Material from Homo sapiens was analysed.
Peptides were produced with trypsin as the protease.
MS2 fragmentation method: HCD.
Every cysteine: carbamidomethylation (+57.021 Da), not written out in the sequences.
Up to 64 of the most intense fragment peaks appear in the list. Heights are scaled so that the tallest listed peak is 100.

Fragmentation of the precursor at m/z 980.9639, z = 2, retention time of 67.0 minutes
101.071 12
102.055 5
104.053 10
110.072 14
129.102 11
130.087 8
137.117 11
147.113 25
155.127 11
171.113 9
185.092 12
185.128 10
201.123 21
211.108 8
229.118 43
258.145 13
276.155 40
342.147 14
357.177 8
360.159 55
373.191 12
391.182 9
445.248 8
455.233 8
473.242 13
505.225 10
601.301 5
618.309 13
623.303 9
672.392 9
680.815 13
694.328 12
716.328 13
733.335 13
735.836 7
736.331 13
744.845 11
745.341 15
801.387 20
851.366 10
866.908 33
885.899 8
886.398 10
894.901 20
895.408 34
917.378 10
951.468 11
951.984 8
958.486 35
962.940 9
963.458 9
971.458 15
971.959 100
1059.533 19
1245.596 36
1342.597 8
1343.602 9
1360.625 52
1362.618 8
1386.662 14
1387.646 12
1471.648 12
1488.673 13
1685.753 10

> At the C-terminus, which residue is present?
Lysine, written K.

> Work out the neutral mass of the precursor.
The m/z less the proton mass (1.00728), all multiplied by 2, is 1959.913 Da.

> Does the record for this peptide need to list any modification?
Yes: deamidation on N6.

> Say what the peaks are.
971.959 (precursor-H2O^2) | 360.159 (b3) | 1360.625 (y12) | 229.118 (b2) | 276.155 (y2) | 1245.596 (y11) | 958.486 (y8) | 866.908 (y15^2) | 147.113 (y1) | 201.123 (a2) | 801.387 (y14^2) | 1059.533 (y9) | 745.341 (y13^2 isotope) | 342.147 (b3-H2O) | 473.242 (b4) | 716.328 (b6) | 258.145 (y2-H2O) | 1488.673 (y13) | 736.331 (y13-NH3^2) | 618.309 (y5) | 680.815 (y12^2) | 733.335 (y6) | 101.071 (imm. Q) | 1471.648 (y13-NH3) | 373.191 (int(MLQ)) | 129.102 (y1-H2O) | 744.845 (y13^2) | 505.225 (y4) | 104.053 (imm. M) | 391.182 (y3) | 623.303 (y11^2) | 1343.602 (b12) | 357.177 (int(LQN(+0.98))) | 130.087 (y1-NH3) | 455.233 (b4-H2O) | 445.248 (a4) | 211.108 (b2-H2O) | 735.836 (y13-H2O^2) | 601.301 (b5) | 102.055 (a1)

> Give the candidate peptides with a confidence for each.
EVMLQN(+0.98)GETPKDLNDEK
Certainty: confident
Competing matches: none in contention

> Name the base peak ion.
m/z 971.959 is due to precursor-H2O^2, that is, the whole peptide after loss of water.

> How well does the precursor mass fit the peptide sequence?
The theoretical value, m/z 980.9620, yields a relative error of +1.9 ppm.

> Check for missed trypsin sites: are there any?
Missed after K11; count 1.

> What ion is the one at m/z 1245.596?
m/z 1245.596 is labelled y11, which refers to the last 11 residues (GETPKDLNDEK), charge 1+.